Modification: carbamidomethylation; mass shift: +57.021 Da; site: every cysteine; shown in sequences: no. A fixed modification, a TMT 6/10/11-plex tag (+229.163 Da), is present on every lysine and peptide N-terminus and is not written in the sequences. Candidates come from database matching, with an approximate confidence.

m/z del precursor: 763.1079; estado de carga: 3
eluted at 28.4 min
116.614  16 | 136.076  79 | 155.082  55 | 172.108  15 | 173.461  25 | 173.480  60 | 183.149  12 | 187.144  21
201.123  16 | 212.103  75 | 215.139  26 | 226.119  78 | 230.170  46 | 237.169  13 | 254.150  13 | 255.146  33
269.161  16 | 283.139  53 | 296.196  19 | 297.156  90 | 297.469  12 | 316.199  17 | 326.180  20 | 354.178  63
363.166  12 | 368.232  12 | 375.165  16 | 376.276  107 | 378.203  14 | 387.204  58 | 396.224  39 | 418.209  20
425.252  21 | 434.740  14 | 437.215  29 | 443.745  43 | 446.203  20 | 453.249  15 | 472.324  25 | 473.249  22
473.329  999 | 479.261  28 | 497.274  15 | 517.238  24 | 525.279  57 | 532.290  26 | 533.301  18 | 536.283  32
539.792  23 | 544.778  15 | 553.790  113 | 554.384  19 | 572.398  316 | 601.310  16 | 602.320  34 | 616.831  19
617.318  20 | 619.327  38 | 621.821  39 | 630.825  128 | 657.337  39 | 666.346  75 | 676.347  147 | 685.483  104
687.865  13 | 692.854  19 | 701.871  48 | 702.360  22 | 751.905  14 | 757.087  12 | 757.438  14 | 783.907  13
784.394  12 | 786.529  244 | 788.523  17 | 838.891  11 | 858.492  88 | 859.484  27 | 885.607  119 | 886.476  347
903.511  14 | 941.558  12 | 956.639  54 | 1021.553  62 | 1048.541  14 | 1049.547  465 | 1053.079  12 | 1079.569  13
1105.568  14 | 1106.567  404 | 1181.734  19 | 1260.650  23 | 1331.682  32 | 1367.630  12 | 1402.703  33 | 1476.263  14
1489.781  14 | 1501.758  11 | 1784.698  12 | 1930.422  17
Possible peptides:
  AGSSSGPLYGPGAAVTIVPK (prob. 99%)
Mods: only the fixed ones
Explained intensity: 72%
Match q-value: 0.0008
Stretches of unproven order: A1-S4, P7-L8, P11-G12
Peak labels: imm Y (136.076), GP internal (155.082), TI-CO internal (187.144), VT internal (201.123), GPG internal (212.103), TI internal (215.139), PGA internal (226.119), intact tag (230.170), y(2) 2+ (237.169), GPGA internal (283.139), PGAA internal (297.156), YGPG internal (375.165), y(1) (376.276), PGAAV internal (396.224), y(2) (473.329), PGAAVT internal (497.274), b(4) (532.290), y(3)-H2O (554.384), y(3) (572.398), b(5)-H2O (601.310), b(5) (619.327), b(6) (676.347), y(4) (685.483), precursor-NH3 3+ (757.438), y(5) (786.529), a(8) (858.492), y(6) (885.607), b(8) (886.476), y(7) (956.639), a(9) (1021.553), b(9) (1049.547), b(10) (1106.567), y(10) (1181.734), b(12) (1260.650), b(13) (1331.682), b(14) (1402.703)

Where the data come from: The sample derives from Chlamydomonas reinhardtii. Conditions of this sample: material: extracellular vesicles from culture medium. Proteins were subjected to digestion with trypsin. Spectra were recorded on Orbitrap Fusion using HCD fragmentation.